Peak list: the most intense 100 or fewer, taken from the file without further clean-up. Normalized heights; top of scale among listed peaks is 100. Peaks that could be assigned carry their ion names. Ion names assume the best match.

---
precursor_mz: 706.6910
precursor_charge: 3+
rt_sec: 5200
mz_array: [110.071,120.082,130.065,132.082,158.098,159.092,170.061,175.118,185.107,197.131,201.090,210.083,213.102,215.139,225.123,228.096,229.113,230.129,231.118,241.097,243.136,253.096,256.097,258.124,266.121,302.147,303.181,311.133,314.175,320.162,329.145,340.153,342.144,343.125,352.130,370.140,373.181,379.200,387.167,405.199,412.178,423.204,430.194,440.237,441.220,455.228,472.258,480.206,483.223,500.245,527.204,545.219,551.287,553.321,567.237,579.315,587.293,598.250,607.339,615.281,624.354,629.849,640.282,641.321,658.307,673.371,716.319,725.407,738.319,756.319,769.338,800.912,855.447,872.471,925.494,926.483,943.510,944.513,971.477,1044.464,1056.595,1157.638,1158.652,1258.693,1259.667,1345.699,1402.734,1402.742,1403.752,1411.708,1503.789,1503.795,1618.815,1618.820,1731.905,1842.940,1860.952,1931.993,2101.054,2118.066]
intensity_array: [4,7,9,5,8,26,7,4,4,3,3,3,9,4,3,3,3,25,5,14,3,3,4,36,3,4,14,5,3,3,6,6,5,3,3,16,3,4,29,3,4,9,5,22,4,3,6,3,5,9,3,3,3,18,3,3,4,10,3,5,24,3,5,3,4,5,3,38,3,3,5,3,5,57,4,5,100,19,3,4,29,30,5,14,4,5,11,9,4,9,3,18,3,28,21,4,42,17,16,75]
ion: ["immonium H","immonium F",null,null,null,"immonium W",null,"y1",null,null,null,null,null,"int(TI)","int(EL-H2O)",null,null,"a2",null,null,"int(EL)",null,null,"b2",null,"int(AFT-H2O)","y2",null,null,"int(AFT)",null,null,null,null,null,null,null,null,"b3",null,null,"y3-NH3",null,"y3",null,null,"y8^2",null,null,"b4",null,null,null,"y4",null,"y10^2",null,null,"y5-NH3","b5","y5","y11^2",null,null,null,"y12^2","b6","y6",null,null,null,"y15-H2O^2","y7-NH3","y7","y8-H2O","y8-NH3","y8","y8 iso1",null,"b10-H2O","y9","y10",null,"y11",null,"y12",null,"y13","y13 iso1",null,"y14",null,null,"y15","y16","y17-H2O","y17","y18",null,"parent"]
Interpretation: WAELDTGSTTIAFTALHQR
Conf.: confident, 99%
Modified residues: none
Error: -1.4 ppm
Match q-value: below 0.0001
Precursor neutral mass: 2117.051 Da

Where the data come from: Sample details: organism: Hordeum vulgare; strain: Golden Promise; material: embryo; extract: phosphopeptide enrichment (HAMMOC, titania). The sample was digested using trypsin. Tandem mass spectra were obtained on TripleTOF 5600.